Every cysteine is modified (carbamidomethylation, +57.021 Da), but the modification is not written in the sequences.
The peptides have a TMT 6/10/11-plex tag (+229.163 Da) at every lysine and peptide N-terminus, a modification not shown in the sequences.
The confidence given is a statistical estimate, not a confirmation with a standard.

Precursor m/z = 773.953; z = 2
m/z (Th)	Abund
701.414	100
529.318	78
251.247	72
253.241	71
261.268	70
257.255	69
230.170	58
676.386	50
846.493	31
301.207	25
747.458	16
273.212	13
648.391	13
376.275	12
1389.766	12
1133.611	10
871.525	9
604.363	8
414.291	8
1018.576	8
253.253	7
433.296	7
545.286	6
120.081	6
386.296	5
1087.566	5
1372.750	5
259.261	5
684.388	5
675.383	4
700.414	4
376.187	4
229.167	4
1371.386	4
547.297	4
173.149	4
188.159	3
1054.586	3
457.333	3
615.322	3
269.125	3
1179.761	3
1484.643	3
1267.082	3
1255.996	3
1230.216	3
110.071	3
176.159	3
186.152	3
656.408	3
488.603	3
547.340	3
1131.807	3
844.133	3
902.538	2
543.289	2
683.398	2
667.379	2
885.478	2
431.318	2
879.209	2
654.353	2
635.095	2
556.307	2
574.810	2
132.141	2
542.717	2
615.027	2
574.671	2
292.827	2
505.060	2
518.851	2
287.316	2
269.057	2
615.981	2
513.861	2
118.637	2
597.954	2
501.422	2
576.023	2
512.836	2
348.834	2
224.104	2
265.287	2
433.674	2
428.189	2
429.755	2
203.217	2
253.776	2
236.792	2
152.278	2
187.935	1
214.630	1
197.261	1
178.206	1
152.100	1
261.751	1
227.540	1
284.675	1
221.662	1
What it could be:
#1 ALDFVAPGNGK: 99%
Modified residues: only the fixed ones
Formula: C65[13C]8H117N15[15N]2O19
Backbone bonds with an ion: 9 of 10
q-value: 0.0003
Observed mass: 1545.891 Da
Stretches of unproven order: V5-A6
Fragment assignments: 120.081: immonium F, 230.170: tag ion, 269.125: int(PGN), 273.212: a1, 301.207: b1, 376.187: int(LDF), 376.275: y1, 386.296: a2, 414.291: b2, 433.296: y2, 529.318: b3, 547.340: y3, 604.363: y4, 648.391: a4, 676.386: b4, 684.388: y5-NH3, 701.414: y5, 846.493: b6, 871.525: y7, 1133.611: y9

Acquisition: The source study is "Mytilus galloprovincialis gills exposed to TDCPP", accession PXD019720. Source species: Mytilus galloprovincialis. Recorded for this sample: run type: fraction series; material: gills; mixed conditions: control, solvent control (acetone) and TDCPP 10 µg/L at 7 and 28 days; extract: high pH reversed-phase peptide fraction; fraction: fraction 6. The proteins had been digested by trypsin. What were the spectra measured on? LTQ Orbitrap Elite.